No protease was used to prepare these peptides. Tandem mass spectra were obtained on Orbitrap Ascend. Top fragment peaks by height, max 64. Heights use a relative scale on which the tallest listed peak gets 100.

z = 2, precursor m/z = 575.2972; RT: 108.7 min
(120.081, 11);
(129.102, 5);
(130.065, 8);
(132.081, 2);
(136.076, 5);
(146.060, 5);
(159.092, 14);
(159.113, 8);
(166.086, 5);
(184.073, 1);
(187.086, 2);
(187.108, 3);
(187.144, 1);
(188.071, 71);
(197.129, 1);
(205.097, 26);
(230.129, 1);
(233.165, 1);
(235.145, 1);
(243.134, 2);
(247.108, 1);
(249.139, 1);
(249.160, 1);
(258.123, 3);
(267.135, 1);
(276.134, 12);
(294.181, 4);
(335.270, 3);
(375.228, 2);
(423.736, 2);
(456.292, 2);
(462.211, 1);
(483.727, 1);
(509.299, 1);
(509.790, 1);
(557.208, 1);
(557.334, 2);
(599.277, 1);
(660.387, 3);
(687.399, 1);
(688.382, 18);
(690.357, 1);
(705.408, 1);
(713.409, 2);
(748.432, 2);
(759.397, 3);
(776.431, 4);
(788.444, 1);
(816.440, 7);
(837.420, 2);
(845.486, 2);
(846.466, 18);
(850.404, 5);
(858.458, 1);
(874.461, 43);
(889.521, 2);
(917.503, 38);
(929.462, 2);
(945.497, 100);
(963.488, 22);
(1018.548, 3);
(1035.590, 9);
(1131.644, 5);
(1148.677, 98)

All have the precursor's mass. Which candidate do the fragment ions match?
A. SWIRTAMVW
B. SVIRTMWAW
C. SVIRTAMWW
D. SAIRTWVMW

Answer: B
Match counts for b and y ions: 2 for A, 10 for B, 7 for C and 2 for D.

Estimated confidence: 0.99
Ion assignments: 205.097 = y1, 276.134 = y2, 462.211 = y3, 850.404 = y6, 963.488 = y7, 187.108 = b2, 456.292 = b4, 688.382 = b6, 874.461 = b7, 945.497 = b8, 187.086 = y1-H2O, 258.123 = y2-H2O, 159.113 = a2, 660.387 = a6, 846.466 = a7, 917.503 = a8, 159.092 = imm. W